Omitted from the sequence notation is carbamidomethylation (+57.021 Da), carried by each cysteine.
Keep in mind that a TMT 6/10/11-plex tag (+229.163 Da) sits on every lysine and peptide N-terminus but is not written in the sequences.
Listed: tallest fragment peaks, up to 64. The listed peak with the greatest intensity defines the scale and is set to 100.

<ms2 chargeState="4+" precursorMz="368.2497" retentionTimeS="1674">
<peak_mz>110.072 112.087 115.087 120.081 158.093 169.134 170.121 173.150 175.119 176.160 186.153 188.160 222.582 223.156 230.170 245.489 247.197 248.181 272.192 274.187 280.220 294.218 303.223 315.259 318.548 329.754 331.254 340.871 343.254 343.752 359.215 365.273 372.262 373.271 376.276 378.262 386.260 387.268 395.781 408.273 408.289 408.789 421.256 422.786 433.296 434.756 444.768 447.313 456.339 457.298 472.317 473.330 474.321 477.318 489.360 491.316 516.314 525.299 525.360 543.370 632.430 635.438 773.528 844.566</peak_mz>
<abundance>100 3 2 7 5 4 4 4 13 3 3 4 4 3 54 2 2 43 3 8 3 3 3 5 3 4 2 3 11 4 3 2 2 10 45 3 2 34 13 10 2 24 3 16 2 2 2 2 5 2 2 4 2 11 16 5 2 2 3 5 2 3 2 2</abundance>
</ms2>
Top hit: KVSAHIK
Match confidence: 0.99
Modifications: only the fixed ones; Molecular formula: C59[13C]12H123N14[15N]3O15; Calculated monoisotopic mass: 1468.9698 Da; Intensity explained: 53%; Bonds covered: 6 of 6; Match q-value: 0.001; Residues whose order the peaks leave open: none
Matched peaks: 110.072 -> imm. H | 230.170 -> whole tag | 376.276 -> y1 | 387.268 -> b3++ | 422.786 -> b4++ | 489.360 -> y2 | 175.119 -> y4++++ | 491.316 -> b5++ | 343.752 -> b2++ | 294.218 -> b1++ | 378.262 -> b3-H2O++ | 844.566 -> b4 | 773.528 -> b3

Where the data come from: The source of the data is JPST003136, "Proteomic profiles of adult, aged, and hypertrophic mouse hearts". Material from Mus musculus was analysed. Experimental condition: strain: C57BL/6J; material: heart left ventricle. Proteins were digested with trypsin. Instrument = Q Exactive; fragmentation = HCD.